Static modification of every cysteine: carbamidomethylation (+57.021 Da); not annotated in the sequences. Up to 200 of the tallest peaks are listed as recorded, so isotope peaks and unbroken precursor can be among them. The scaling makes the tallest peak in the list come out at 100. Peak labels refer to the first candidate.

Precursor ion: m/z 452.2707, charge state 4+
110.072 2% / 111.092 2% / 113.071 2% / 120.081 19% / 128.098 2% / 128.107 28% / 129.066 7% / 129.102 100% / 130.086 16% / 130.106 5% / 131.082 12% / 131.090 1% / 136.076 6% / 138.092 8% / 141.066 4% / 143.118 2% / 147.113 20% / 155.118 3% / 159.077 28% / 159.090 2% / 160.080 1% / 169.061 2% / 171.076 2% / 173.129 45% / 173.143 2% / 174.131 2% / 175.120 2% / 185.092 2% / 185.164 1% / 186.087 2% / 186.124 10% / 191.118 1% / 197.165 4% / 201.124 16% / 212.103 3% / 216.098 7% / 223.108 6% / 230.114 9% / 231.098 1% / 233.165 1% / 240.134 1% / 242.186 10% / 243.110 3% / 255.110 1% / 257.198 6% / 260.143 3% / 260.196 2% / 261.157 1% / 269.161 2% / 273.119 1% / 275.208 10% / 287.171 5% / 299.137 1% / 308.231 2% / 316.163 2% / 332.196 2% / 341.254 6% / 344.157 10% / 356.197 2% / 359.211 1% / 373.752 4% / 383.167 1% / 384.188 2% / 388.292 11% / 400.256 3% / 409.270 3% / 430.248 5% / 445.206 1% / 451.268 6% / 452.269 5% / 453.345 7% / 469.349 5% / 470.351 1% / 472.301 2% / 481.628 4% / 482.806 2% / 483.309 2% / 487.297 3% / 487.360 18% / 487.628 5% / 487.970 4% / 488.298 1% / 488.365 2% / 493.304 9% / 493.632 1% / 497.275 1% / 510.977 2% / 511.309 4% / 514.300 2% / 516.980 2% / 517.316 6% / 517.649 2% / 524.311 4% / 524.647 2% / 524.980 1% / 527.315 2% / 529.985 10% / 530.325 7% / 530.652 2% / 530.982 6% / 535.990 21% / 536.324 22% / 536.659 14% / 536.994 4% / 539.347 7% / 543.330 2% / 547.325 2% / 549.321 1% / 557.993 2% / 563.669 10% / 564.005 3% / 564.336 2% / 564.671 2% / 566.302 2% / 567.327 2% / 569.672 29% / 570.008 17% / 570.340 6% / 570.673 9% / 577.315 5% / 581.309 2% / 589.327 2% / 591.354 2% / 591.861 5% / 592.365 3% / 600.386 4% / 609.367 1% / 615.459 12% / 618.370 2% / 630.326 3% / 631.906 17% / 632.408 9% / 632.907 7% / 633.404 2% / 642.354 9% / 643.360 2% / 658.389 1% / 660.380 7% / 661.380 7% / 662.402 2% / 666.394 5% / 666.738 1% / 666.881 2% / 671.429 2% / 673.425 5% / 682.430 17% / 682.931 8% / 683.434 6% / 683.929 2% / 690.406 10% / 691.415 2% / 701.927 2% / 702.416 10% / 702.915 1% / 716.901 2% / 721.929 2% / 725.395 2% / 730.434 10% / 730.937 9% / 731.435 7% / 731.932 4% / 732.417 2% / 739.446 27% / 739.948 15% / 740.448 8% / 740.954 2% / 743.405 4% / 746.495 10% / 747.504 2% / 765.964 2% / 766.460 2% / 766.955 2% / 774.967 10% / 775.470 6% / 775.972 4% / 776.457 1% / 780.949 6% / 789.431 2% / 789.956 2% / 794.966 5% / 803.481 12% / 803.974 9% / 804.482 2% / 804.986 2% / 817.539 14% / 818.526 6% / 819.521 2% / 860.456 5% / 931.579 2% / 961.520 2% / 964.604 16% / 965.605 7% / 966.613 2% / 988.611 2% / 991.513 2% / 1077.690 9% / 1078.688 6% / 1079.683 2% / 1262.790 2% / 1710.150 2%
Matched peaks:
y1-H2O	129.102
a2	173.129
y16(3+)	569.672
int TG	159.077
y13(2+)	739.446
y15(3+) iso1	536.324
y15(3+)	535.990
y1	147.113
imm F	120.081
y4	487.360
y12(2+)	682.430
y11(2+)	631.906
y16(3+) iso1	570.008
y8	964.604
b2	201.124
y1-NH3	130.086
y13(2+) iso1	739.948
y7	817.539
y15(3+) iso2	536.659
y15(2+)	803.481
int TG-CO	131.082
y5	615.459
y3	388.292
y6	746.495
y14(2+)	774.967
int GK	186.124
y2	275.208
int KI	242.186
int TGAN	344.157
y11(2+) iso1	632.408
y16(3+) iso3	570.673
y9	1077.690
int TGA	230.114
y13(3+)	493.304
y12(2+) iso1	682.931
y13(2+) iso2	740.448
y8 iso1	965.605
int NT	216.098
y9(2+)	539.347
y11(2+) iso2	632.907
int GA	129.066
y9 iso1	1078.688
y2-H2O	257.198
y16(3+) iso2	570.340
y14(2+) iso1	775.470
y12(2+) iso2	683.434
int KVL	341.254
int AMKV	430.248
y12-H2O(2+)	673.425
int TGK	287.171
y4-H2O	469.349
y15-NH3(2+)	794.966
y1-H2O iso1	130.106
precursor(4+)	452.269
int TG-H2O	141.066
y6(2+)	373.752
y14(2+) iso2	775.972
y15(3+) iso3	536.994
int GAN	243.110
int TGA-H2O	212.103
int MK	260.143
int TGKI	400.256
y7(2+)	409.270
y8 iso2	966.613
a2 iso1	174.131
int AN	186.087
y14(3+)	516.980
int IFA	332.196
y11(2+) iso3	633.404
y8(2+)	482.806
y13(2+) iso3	740.954
y8(2+) iso1	483.309
y14-H2O(2+)	765.964
y6 iso1	747.504
y5(2+)	308.231
y14-H2O(2+) iso1	766.460
b8-H2O(2+)	356.197
y9 iso2	1079.683
int TGK-H2O	269.161
y11	1262.790
y14-H2O(2+) iso2	766.955
int MKV	359.211
y4-H2O iso1	470.351
b3-H2O	240.134
int NTG-H2O	255.110
int TG iso1	160.080
y1-NH3 iso1	131.090
int NTG	273.119
Assignment: VTGANTGKIFAMKVLKK (0.99)
Elemental formula: C82H144N22O21S
Monoisotopic mass: 1805.0597 Da
Intensity explained: 68%
Bond coverage: 15 of 16
Stretches of unproven order: G7-K8

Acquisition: Sampled organism(s): Homo sapiens. Digestion enzyme: trypsin. Fragmentation was carried out by HCD.